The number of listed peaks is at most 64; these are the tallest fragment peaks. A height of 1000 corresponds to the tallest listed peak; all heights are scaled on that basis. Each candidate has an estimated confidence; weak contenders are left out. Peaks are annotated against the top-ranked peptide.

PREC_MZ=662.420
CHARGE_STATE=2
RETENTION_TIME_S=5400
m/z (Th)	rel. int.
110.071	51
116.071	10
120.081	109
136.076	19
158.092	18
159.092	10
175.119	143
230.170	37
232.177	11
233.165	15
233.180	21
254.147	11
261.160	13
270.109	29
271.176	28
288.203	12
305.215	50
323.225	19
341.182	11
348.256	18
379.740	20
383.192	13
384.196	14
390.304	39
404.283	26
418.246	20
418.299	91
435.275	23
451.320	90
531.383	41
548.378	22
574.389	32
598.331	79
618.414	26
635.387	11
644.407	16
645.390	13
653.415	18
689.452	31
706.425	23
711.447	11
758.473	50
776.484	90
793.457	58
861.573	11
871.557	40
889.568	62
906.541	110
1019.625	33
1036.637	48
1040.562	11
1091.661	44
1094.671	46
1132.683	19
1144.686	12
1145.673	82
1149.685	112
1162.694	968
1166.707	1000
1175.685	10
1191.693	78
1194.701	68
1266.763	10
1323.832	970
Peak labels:
* 175.119 = y1 +R
* 288.203 = y2 +L
* 435.275 = y3 +F
* 635.387 = y5 +SL
* 706.425 = y6 +A
* 793.457 = y7 +S
* 906.541 = y8 +I
* 418.299 = b1 +[TMTpro]-L
* 531.383 = b2 +I
* 618.414 = b3 +S
* 689.452 = b4 +A
* 776.484 = b5 +S
* 889.568 = b6 +L
* 1036.637 = b7 +F
* 158.092 = y1-NH3
* 271.176 = y2-NH3
* 418.246 = y3-NH3
* 758.473 = b5-H2O
* 871.557 = b6-H2O
* 390.304 = a1
* 861.573 = a6
* 653.415 = prec-H2O^2
* 1323.832 = prec
* 120.081 = imm F
* 305.215 = whole tag
Leading candidate: [TMTpro]-LISASLFLR
Conf.: 99%
Other possibilities: none close
PTMs: a TMTpro tag on the N-terminus; Share of listed intensity explained: 41%; Bonds covered: 8 of 8; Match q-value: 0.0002; Stretches of unproven order: none

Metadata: The sample derives from Rattus norvegicus. Conditions of this sample: material: hippocampus; time: aged (70 weeks old at start); tmt mix: ethanol gavage and water gavage rats; fraction: 6. The digesting enzyme was trypsin. Acquisition instrument: Q Exactive HF.